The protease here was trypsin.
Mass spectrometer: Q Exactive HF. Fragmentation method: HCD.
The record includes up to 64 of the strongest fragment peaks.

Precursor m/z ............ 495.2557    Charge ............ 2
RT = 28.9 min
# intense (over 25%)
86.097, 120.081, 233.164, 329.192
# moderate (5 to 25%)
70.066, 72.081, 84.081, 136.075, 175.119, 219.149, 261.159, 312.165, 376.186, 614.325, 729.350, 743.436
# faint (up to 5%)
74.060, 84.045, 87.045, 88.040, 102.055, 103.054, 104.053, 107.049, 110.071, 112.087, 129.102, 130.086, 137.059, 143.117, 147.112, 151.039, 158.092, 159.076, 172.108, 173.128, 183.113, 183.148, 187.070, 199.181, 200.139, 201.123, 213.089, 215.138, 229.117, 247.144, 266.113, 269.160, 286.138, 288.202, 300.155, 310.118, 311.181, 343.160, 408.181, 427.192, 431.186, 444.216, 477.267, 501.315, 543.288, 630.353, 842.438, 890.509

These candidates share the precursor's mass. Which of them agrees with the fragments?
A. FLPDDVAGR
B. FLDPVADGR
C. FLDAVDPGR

The peptide is FLDAVDPGR (C).

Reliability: near certain
Peak assignments: imm(P) = 70.066 | imm(V) = 72.081 | imm(L/I) = 86.097 | imm(D) = 88.040 | imm(R-NH3) = 112.087 | imm(F) = 120.081 | y1-NH3 = 158.092 | internal-DA-CO = 159.076 | y1 = 175.119 | internal-DA = 187.070 | internal-LD-CO = 201.123 | internal-LD = 229.117 | a2 = 233.164 | b2 = 261.159 | internal-DAV = 286.138 | internal-LDA = 300.155 | y3-H2O = 311.181 | y3-NH3 = 312.165 | y3 = 329.192 | b3 = 376.186 | y4-NH3 = 427.192 | y4 = 444.216 | y5 = 543.288 | y6 = 614.325 | y7 = 729.350 | y8 = 842.438